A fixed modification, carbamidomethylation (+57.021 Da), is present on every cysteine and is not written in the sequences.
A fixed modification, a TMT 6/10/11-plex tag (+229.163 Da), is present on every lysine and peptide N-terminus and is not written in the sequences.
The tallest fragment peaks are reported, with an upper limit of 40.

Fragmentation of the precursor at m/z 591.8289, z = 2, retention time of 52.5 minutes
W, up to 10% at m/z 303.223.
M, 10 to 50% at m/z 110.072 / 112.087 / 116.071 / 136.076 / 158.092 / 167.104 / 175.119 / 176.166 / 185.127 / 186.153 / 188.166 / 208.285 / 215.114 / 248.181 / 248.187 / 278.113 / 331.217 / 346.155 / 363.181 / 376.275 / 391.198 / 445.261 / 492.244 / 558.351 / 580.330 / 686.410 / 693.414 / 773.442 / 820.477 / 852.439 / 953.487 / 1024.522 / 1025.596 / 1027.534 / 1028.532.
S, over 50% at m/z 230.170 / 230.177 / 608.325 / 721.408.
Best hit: TNYLVMGR
ID confidence: secure, 99%
Also possible: none in contention
Molecular formula: C49[13C]4H88N13[15N]O14S | Calculated mass: 1181.6430 Da | Mass error: +0.2 ppm | Intensity explained: 58% | Cleavages seen: 6 of 7 | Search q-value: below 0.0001 | Protein: Replication factor C subunit 1 (RFC1, P35251) | Protein positions: 445-452 | Organism: Homo sapiens | Observed mass: 1181.643 Da | Order taken from the database: M6-G7
Annotated peaks: y1 (175.119), y3 (363.181), y7 (852.439), b1 (331.217), b2 (445.261), b3 (608.325), b4 (721.408), b5 (820.477), y1-NH3 (158.092), y2-NH3 (215.114), y3-NH3 (346.155), a1 (303.223), a3 (580.330), a4 (693.414), int NY (278.113), int NYL (391.198), R-NH3 immonium (112.087), Y immonium (136.076), cleaved tag (230.170)

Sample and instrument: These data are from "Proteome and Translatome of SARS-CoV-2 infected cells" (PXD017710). Sample organism: Homo sapiens. Proteins were subjected to digestion with trypsin. Spectra were recorded on Q Exactive HF using HCD fragmentation.